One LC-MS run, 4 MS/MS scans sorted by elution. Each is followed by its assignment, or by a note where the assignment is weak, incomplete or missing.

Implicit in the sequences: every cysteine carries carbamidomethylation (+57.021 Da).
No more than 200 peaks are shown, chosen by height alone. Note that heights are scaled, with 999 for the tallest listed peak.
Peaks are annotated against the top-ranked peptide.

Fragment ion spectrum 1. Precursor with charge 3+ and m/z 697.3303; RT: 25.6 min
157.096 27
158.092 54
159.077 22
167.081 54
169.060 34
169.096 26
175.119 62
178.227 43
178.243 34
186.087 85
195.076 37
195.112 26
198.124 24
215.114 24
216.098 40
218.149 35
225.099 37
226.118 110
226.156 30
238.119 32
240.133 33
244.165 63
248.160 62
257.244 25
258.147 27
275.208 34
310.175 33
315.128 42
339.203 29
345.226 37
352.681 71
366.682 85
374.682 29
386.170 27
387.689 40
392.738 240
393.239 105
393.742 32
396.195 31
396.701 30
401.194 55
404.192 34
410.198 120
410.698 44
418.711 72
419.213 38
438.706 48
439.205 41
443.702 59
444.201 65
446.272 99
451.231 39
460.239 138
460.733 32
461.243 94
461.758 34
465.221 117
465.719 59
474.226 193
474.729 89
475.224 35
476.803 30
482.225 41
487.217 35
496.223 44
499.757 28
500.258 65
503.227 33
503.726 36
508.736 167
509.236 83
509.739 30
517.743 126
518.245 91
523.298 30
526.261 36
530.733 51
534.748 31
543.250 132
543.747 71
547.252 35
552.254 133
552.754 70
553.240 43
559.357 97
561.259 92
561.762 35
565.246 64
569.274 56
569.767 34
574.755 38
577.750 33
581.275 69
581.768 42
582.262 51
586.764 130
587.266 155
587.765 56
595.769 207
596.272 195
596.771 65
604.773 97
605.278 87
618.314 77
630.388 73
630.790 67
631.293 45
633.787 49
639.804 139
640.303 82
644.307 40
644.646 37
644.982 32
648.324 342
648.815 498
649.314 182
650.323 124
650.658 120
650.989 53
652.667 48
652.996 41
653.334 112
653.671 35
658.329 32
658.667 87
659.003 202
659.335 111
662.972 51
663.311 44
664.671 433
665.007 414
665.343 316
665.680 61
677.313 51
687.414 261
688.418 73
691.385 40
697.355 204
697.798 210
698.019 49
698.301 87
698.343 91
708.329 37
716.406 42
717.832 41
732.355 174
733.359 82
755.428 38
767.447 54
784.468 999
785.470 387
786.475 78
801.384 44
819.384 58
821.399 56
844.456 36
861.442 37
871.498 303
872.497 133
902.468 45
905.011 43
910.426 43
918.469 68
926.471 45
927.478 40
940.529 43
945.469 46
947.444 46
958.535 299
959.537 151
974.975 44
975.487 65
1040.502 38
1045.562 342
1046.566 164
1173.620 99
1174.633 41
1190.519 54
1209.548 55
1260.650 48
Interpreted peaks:
175.119	y1
345.226	y3
446.272	y4
559.357	y5
630.388	y6
687.414	y7
784.468	y8
392.738	y8 2+
871.498	y9
958.535	y10
1045.562	y11
1173.620	y12
1260.650	y13
926.471	y19 2+
158.092	y1-NH3
215.114	y2-NH3
767.447	y8-NH3
940.529	y10-H2O
238.119	b3-H3PO4
732.355	b8-H3PO4
366.682	b8-H3PO4 2+
819.384	b9-H3PO4
410.198	b9-H3PO4 2+
947.444	b10-H3PO4
474.226	b10-H3PO4 2+
517.743	b11-H3PO4 2+
561.259	b12-H3PO4 2+
604.773	b13-H3PO4 2+
664.671	prec-H3PO4 3+
216.098	int SQ
225.099	int SH
226.118	int PGA
339.203	int PGAL
393.239	y8 2+ isotope
393.742	y8 2+ 2nd isotope
410.698	b9-H3PO4 2+ isotope
474.729	b10-H3PO4 2+ isotope
518.245	b11-H3PO4 2+ isotope
561.762	b12-H3PO4 2+ isotope
605.278	b13-H3PO4 2+ isotope
665.007	prec-H3PO4 3+ isotope
665.343	prec-H3PO4 3+ 2nd isotope
665.680	prec-H3PO4 3+ 3rd isotope
688.418	y7 isotope
733.359	b8-H3PO4 isotope
785.470	y8 isotope
786.475	y8 2nd isotope
872.497	y9 isotope
959.537	y10 isotope
1046.566	y11 isotope
1174.633	y12 isotope
Hits:
#1 AS[Phospho]PGRGSHSQSSSPGALTLGR (fairly high)
Precursor error: -0.5 ppm
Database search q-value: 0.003
Neutral mass: 2088.969 Da
Residues the ladder does not order: A1-S2, P3-H8, L19-G20

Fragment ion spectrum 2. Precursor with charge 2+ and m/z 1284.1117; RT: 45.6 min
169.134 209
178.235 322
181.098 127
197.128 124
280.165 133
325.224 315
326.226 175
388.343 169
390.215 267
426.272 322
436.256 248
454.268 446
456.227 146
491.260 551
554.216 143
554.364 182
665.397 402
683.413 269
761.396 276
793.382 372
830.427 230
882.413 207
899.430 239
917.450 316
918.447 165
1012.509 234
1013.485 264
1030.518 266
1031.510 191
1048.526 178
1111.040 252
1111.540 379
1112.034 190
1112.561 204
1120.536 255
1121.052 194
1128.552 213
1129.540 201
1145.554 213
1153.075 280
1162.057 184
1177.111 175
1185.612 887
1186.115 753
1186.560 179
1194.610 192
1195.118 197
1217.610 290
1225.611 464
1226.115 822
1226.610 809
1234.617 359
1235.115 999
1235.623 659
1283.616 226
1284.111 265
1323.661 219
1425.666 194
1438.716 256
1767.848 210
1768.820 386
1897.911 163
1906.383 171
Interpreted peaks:
390.215	y3
491.260	y4
761.396	y8
1120.536	y21 2+
426.272	b4
554.364	b5
683.413	b6
1438.716	b13
830.427	y9-H3PO4
917.450	y10-H3PO4
1030.518	y11-H3PO4
1145.554	y12-H3PO4
665.397	b6-H2O
1234.617	prec-H3PO4 2+
1283.616	prec 2+
325.224	int PVK
454.268	int PVKE
918.447	y10-H3PO4 isotope
1235.115	prec-H3PO4 2+ isotope
1235.623	prec-H3PO4 2+ 2nd isotope
1284.111	prec 2+ isotope
Hits:
#1 KTPVKEPNSENVDISS[Phospho]GGGVTGWK via the M+1 peak (medium)
#2 KTPVKEPNSENVDIS[Phospho]SGGGVTGWK via the M+1 peak (very low)
#3 KTPVKEPNSEN[Deamidated]VDIS[Phospho]SGGGVTGWK (very low)
Neutral mass: 2566.209 Da (M+1 peak)

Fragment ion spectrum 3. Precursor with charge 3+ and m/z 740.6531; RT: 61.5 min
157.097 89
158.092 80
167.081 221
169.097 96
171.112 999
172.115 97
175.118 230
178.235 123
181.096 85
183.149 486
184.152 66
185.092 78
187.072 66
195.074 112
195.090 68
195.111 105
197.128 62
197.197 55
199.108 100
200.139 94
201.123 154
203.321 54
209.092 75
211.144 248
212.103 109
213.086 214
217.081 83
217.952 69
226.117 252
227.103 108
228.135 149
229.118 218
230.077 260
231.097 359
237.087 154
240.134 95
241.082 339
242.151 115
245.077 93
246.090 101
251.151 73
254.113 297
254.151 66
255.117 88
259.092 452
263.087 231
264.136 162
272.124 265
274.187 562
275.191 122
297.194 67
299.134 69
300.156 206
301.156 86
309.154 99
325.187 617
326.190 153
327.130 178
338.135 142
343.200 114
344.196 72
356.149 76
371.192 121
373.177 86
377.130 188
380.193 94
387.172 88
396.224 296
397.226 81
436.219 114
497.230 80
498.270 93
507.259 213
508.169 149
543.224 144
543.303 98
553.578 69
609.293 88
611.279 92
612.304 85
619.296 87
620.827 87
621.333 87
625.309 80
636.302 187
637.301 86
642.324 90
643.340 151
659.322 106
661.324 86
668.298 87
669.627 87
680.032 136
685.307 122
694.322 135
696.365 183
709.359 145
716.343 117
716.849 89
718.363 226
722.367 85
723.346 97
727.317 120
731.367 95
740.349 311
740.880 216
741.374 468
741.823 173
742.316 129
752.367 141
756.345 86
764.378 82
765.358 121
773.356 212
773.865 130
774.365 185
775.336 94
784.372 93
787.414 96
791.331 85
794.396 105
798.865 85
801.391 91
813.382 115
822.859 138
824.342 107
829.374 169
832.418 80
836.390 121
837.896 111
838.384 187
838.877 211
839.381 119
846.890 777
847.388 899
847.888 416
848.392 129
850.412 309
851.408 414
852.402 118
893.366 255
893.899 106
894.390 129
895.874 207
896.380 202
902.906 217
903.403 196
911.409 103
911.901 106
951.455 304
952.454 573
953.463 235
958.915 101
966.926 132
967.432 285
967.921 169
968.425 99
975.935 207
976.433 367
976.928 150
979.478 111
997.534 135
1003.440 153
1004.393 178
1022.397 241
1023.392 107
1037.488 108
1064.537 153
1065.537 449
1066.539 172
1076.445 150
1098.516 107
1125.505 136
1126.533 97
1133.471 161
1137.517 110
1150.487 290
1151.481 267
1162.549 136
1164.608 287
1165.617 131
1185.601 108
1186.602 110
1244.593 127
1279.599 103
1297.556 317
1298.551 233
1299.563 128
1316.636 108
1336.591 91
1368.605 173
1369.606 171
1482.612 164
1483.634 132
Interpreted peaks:
263.087	y2
377.130	y3
508.169	y4
895.874	y15 2+
171.112	b2
300.156	b3
245.077	y2-H2O
1022.397	y9-H3PO4
1150.487	y10-H3PO4
1297.556	y11-H3PO4
1368.605	y12-H3PO4
846.890	y15-H3PO4 2+
911.409	y16-H3PO4 2+
975.935	y17-H3PO4 2+
621.333	b6-H2O
847.388	b15-H2O 2+
325.187	int PLN
396.224	int PLNA
172.115	b2 isotope
301.156	b3 isotope
326.190	int PLN isotope
397.226	int PLNA isotope
847.888	b15-H2O 2+ isotope
848.392	b15-H2O 2+ 2nd isotope
896.380	y15 2+ isotope
976.433	y17-H3PO4 2+ isotope
976.928	y17-H3PO4 2+ 2nd isotope
1023.392	y9-H3PO4 isotope
1151.481	y10-H3PO4 isotope
1298.551	y11-H3PO4 isotope
1299.563	y11-H3PO4 2nd isotope
1369.606	y12-H3PO4 isotope
Hits:
#1 AVEEPLNAFKES[Phospho]KGMMNDE via the M+1 peak (high)
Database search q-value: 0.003
Neutral mass: 2218.937 Da (M+1 peak)
Residues the ladder does not order: A1-V2, P5-M15, D18-E19

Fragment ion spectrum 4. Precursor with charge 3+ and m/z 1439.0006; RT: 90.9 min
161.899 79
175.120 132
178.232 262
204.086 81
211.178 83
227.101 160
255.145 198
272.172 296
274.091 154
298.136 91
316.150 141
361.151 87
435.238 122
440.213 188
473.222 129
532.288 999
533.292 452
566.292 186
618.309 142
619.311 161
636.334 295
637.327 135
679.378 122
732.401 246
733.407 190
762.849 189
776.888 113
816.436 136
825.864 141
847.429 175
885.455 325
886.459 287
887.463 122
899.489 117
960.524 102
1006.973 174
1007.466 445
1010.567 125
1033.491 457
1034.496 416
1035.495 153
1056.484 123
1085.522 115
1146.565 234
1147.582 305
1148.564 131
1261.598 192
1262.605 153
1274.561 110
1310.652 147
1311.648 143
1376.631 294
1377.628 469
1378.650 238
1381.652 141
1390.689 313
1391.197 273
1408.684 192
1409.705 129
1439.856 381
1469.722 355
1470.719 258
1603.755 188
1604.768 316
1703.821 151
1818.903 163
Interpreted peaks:
175.120	y1
272.172	y2
435.238	y3
532.288	y4
732.401	y6
847.429	y7
1033.491	y9
1146.565	y10
1261.598	y11
1376.631	y12
1603.755	y14
316.150	b3
566.292	b5
679.378	b6
816.436	b7
255.145	y2-NH3
298.136	b3-H2O
885.455	b8-H3PO4
825.864	b15-NH3 2+
1006.973	b19-H3PO4 2+
533.292	y4 isotope
733.407	y6 isotope
886.459	b8-H3PO4 isotope
887.463	b8-H3PO4 2nd isotope
1034.496	y9 isotope
1035.495	y9 2nd isotope
1262.605	y11 isotope
1377.628	y12 isotope
1604.768	y14 isotope
Hits:
#1 DSILHLHS[Phospho]PTQVDSGITDNGGGTLDVNIDDIGEDTVPYPR via the M+2 peak (medium)
#2 DSILHLHSPTQVDS[Phospho]GITDNGGGTLDVNIDDIGEDTVPYPR via the M+2 peak (very low)
Localization is not certain.
Neutral mass: 4313.980 Da (M+2 peak)

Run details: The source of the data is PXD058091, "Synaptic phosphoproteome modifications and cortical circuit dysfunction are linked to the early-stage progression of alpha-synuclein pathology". The biological source of the sample is Mus musculus. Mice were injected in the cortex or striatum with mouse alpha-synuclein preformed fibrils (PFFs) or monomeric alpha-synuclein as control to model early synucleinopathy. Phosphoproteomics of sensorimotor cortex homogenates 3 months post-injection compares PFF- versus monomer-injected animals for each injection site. Sample details: strain: C57; material: sensorimotor cortex homogenate; treatment: alpha-synuclein preformed fibrils; time: 3 months post-injection; extract: phosphopeptide enrichment (PolyMAC). Digestion enzyme: trypsin. Peptides were fragmented with HCD and the spectra were recorded on Orbitrap Fusion Lumos.